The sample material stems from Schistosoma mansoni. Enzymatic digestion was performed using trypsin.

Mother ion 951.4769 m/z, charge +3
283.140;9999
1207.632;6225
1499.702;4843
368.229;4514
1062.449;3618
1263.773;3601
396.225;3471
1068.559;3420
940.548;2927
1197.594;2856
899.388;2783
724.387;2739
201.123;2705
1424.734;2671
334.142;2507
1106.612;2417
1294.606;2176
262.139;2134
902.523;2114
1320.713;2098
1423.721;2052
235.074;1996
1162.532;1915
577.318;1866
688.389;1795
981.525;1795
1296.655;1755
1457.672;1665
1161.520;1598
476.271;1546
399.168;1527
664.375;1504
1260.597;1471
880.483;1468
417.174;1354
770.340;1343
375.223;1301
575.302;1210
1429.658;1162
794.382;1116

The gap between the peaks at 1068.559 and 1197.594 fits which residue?
The separation is 129.035, consistent with glutamate (E) at residue mass 129.043.

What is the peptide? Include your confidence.
PANIPWDKDGAEYVVESTGVFTTIDK
Confidence: confident

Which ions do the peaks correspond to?
| m/z | ion |
|---|---|
| 262.139 | y2 |
| 283.140 | b3 |
| 368.229 | a4 |
| 375.223 | y3 |
| 396.225 | b4 |
| 399.168 | PWD internal |
| 476.271 | y4 |
| 577.318 | y5 |
| 724.387 | y6 |
| 794.382 | b7 |
| 880.483 | y8 |
| 981.525 | y9 |
| 1068.559 | y10 |
| 1197.594 | y11 |
| 1294.606 | b12 |
| 1296.655 | y12 |
| 1457.672 | b13 |

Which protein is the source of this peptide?
Glyceraldehyde-3-phosphate dehydrogenase (P20287), residues 82 to 107 (shared; other genes: 1).

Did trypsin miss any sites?
1 found, after K8.